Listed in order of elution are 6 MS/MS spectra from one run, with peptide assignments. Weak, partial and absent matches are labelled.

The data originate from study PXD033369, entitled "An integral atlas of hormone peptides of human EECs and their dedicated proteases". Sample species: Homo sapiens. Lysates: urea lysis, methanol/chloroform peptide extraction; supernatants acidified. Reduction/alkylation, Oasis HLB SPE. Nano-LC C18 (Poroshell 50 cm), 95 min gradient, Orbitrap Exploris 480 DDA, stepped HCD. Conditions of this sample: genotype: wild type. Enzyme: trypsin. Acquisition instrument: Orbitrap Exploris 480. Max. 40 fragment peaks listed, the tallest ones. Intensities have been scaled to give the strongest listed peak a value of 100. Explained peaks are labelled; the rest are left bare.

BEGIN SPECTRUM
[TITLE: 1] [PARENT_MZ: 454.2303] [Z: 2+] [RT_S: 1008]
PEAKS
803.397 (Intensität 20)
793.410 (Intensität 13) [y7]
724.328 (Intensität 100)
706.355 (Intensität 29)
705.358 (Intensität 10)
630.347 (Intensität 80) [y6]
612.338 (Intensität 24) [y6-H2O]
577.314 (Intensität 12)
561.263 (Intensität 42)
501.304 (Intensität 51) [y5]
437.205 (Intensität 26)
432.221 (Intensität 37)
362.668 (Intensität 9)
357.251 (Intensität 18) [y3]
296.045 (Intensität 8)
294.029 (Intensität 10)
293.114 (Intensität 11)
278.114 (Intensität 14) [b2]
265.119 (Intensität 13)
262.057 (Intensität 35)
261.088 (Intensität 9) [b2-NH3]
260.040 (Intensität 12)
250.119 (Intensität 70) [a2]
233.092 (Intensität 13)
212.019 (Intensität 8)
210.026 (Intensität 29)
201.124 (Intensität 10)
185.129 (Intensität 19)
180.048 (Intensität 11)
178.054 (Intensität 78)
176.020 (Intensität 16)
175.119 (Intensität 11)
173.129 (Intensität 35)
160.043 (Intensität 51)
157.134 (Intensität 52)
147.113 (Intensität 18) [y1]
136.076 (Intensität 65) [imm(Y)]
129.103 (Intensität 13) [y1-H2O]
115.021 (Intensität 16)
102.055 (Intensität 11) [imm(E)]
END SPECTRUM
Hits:
* NYEGSPIK, confident, 99%
Chemical formula: C40H62N10O14
Monoisotopic mass: 906.4447 Da
Protein match: Nucleophosmin (NPM1, P06748)
Observed mass: 906.446 Da

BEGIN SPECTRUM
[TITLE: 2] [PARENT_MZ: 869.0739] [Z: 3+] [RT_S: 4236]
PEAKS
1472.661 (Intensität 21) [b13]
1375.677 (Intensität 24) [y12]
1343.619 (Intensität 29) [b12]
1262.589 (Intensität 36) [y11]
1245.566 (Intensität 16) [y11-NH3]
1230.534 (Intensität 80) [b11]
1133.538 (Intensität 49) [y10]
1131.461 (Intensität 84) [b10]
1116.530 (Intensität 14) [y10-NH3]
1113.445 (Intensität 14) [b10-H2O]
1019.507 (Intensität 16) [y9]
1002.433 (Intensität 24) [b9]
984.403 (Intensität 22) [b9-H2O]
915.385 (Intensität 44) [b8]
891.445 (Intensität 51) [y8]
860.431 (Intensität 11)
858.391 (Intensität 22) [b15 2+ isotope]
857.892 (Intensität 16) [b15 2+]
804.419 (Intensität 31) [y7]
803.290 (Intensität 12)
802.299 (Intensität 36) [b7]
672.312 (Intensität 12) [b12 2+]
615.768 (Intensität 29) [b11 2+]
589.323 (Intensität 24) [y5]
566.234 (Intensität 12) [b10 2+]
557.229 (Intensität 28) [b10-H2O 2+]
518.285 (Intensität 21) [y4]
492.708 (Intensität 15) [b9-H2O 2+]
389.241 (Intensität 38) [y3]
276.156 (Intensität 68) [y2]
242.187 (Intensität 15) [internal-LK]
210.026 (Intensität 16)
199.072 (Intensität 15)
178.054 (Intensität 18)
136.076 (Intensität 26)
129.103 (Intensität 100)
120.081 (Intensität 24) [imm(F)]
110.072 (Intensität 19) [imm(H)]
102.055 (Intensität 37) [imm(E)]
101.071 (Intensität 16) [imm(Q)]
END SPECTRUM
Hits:
* HSGFEDELSEVLENQSSQAELKE, confident, 99%
Chemical formula: C109H169N29O45
Monoisotopic mass: 2604.1827 Da
Protein match: Chromogranin-A (CHGA, P10645)
Observed mass: 2604.200 Da

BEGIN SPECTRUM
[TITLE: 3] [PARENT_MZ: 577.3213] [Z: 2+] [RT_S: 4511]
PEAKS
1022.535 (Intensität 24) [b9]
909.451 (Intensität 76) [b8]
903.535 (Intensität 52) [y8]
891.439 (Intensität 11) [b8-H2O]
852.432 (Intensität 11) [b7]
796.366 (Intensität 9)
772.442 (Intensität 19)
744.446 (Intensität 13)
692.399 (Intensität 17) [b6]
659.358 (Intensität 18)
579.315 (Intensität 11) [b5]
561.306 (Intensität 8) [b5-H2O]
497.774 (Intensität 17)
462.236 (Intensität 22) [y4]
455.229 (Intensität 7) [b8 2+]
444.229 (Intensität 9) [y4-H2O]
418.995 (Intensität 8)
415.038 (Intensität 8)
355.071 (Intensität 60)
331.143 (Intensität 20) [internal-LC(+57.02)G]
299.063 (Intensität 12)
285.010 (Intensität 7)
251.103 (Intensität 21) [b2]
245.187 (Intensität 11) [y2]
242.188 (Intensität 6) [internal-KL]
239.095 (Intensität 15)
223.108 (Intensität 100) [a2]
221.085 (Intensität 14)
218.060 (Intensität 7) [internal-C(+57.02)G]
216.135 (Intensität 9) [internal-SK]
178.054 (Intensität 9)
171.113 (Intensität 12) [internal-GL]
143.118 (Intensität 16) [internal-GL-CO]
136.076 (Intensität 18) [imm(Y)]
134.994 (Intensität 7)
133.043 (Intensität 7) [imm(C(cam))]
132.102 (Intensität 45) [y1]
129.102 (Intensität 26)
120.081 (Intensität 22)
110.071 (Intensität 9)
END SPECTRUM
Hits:
* SYSKLLC(+57.02)GLL, confident, 99%
Chemical formula: C52H88N12O15S
Monoisotopic mass: 1152.6213 Da
Protein match: Macrophage migration inhibitory factor (MIF, P14174)
Observed mass: 1152.628 Da

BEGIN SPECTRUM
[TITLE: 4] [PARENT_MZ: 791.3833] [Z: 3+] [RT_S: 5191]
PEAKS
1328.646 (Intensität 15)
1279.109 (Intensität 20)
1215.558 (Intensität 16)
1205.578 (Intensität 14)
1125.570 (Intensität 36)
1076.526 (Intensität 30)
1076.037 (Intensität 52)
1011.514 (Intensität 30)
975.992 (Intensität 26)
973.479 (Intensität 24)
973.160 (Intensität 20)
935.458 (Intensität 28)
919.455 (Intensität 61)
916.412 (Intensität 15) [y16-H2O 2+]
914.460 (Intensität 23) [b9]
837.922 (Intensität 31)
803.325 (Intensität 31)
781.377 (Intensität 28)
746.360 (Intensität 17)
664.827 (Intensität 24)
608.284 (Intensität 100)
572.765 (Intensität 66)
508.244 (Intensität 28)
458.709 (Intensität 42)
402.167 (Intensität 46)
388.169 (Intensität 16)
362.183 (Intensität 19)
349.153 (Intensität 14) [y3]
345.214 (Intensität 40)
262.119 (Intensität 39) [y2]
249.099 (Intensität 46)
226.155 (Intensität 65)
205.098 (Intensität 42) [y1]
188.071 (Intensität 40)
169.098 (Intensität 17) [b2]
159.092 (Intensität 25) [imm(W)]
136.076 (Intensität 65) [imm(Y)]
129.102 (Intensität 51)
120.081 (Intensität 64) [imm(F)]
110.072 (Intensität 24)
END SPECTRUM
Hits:
* APVPTGEVYFADSFDRGTLSGW, tentative, 60%
Observed mass: 2371.128 Da

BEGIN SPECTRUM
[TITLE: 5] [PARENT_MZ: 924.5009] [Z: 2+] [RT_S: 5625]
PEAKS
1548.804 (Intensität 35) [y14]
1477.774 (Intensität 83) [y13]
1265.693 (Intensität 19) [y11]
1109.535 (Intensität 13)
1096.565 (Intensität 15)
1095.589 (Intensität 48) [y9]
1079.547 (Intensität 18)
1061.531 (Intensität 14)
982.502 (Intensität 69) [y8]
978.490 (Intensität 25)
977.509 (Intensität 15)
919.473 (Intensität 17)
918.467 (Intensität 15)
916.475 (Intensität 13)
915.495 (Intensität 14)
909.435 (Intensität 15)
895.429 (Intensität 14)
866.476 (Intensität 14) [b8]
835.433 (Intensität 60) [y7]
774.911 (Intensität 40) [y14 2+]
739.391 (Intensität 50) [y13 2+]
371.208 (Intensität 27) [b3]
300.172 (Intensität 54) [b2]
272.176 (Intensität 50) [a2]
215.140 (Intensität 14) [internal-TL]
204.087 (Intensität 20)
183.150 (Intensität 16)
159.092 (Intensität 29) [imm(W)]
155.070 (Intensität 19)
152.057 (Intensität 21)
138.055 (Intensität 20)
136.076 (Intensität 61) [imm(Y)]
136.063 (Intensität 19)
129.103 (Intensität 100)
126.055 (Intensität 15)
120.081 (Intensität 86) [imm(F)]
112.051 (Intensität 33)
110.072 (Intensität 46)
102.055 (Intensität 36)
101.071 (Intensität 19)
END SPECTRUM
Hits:
* WLAPDGLIFPDRATLY, fairly confident, 90%
Chemical formula: C89H130N20O23
Monoisotopic mass: 1846.9618 Da
Protein match: Protein arginine N-methyltransferase 1 (PRMT1, Q99873)
Observed mass: 1846.987 Da

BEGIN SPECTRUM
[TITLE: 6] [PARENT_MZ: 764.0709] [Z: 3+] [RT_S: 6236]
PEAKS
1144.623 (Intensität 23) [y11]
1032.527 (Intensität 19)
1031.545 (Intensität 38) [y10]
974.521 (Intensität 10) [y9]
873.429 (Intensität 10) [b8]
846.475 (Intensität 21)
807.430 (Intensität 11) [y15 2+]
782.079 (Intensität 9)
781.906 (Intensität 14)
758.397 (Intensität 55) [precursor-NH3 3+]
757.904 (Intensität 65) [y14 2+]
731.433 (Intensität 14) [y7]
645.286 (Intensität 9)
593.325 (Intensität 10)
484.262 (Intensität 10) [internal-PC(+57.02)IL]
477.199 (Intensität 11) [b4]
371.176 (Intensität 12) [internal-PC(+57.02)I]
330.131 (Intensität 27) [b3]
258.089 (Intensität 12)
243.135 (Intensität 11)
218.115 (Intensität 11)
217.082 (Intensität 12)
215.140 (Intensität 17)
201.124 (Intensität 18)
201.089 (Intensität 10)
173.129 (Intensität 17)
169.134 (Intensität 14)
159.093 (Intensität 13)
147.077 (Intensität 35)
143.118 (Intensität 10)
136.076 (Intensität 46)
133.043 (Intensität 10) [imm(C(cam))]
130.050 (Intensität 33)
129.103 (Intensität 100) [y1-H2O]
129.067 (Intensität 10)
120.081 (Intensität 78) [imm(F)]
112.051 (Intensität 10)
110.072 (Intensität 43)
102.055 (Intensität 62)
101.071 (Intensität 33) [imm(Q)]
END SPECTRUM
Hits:
* DDVFLSVPC(+57.02)ILGQN(+0.98)GISDLVK, fairly confident, 85%
Chemical formula: C101H164N24O34S
Monoisotopic mass: 2289.1563 Da
Protein match: L-lactate dehydrogenase A chain (LDHA, P00338)
Observed mass: 2289.191 Da